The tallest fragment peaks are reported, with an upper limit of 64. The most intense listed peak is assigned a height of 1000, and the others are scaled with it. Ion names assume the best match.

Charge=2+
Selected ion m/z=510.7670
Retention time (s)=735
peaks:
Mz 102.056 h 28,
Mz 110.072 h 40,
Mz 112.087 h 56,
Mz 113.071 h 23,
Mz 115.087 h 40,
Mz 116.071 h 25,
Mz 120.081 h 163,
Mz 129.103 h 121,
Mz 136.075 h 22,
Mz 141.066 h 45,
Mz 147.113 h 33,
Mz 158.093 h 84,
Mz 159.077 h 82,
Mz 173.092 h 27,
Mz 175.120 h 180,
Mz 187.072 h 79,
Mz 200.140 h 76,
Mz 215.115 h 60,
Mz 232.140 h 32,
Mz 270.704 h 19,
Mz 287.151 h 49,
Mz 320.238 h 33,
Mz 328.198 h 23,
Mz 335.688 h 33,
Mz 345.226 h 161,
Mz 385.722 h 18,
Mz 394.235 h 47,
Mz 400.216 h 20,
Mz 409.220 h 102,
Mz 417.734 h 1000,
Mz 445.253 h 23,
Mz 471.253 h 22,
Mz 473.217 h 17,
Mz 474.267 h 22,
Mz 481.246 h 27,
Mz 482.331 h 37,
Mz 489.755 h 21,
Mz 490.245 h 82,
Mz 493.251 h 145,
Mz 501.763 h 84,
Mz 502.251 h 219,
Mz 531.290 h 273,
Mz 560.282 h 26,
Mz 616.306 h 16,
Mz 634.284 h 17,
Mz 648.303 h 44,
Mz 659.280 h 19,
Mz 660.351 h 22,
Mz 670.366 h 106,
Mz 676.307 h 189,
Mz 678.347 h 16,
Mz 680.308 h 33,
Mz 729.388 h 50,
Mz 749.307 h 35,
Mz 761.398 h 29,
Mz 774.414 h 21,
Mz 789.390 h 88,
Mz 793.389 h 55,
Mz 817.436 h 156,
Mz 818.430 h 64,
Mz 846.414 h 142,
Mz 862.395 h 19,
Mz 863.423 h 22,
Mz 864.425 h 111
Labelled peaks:
y1: 175.120
y2: 232.140
y3: 345.226
y4: 474.267
y5: 531.290
y7^2: 417.734
b2: 187.072
b4: 490.245
b6: 676.307
b7: 789.390
b8: 846.414
y1-17: 158.093
y2-17: 215.115
y3-17: 328.198
y6-17: 670.366
y6-17^2: 335.688
y7-17: 817.436
y7-17^2: 409.220
b4-17: 473.217
b6-17: 659.280
a2: 159.077
a7: 761.398
precursor-18^2: 501.763
precursor-17^2: 502.251
immonium E: 102.056
immonium R-17: 112.087
immonium F: 120.081
Interpretation: GEFRGELGR
Certainty: very strong, 99%
Modifications: none
Intensity explained: 71%
Bonds covered: 6 of 8
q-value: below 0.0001
Source protein: Methyl-accepting chemotaxis protein (DVU_1884, Q72AV6)
Location: 364-372
Protein's organism: Nitratidesulfovibrio vulgaris
Precursor neutral mass: 1019.519 Da
Order not fixed by the main ion series: G1-E2, F3-R4

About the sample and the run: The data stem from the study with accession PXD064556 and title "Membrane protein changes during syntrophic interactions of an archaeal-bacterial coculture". The study covers Nitratidesulfovibrio vulgaris str. Hildenborough and Methanococcus maripaludis S2. Sample details: material: whole cells; medium: CCMA medium, anaerobic, 37 °C; time: stationary phase. The protein sample was treated with trypsin for digestion. Acquired on Orbitrap Exploris 480 with HCD.